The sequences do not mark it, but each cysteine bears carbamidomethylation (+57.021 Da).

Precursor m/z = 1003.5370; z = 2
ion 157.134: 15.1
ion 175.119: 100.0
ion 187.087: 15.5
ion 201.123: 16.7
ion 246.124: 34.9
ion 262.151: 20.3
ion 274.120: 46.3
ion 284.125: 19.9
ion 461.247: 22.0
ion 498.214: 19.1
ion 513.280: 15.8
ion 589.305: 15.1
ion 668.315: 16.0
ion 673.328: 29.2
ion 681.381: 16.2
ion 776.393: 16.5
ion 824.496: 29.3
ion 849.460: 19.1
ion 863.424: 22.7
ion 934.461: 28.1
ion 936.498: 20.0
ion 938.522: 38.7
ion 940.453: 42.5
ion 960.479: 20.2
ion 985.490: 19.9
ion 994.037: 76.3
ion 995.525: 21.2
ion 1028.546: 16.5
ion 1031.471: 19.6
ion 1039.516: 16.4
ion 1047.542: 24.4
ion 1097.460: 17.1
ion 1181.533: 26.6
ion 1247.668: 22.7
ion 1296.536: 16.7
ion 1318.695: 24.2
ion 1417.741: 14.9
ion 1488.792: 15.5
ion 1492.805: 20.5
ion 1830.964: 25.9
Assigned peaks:
175.119	y1 +R
776.393	y7
863.424	y8 +S
934.461	y9 +A
1047.542	y10 +L
1247.668	y12 +SL
1318.695	y13 +A
1417.741	y14 +V
1488.792	y15 +A
589.305	b6
Best match: VAM[Oxidation]SLAVASLLASGDSTLQR
Probability: 90%
Mods: oxidation on M3
Calculated mass: 2005.0514 Da
Mass error: +4.0 ppm
Share of listed intensity explained: 28%
Order taken from the database: V1-L5, S9-L10, G14-Q19

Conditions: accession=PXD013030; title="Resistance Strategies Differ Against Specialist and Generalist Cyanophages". Recorded for this sample: organism: Synechococcus; treatment: cyanophage infection. The proteins had been digested by trypsin. Fragmentation: HCD; instrument: Q Exactive.